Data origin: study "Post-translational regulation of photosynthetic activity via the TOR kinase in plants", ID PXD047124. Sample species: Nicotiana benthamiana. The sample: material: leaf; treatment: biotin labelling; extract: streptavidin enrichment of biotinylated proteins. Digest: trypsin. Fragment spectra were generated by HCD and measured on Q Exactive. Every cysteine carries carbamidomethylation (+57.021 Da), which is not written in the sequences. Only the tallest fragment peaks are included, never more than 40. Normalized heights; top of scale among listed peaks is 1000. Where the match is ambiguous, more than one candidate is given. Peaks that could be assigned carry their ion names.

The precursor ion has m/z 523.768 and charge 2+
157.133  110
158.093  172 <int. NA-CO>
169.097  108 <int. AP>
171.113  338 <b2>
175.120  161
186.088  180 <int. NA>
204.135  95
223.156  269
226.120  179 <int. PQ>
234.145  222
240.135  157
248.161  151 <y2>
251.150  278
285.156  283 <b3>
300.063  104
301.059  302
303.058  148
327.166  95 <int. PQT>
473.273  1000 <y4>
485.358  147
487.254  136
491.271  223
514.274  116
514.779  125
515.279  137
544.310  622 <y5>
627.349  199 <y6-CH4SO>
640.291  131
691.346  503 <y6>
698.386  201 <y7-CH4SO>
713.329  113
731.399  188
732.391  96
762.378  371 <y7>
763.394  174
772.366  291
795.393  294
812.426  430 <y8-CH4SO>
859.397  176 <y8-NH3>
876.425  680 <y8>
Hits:
- GINAM[Oxidation]APQTK (99%)
Modified residues: oxidation on M5; Explained intensity: 59%; Cleavages seen: 6 of 9; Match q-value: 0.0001; Observed mass: 1045.521 Da; Order not shown by the fragments: G1-I2, P7-Q8, T9-K10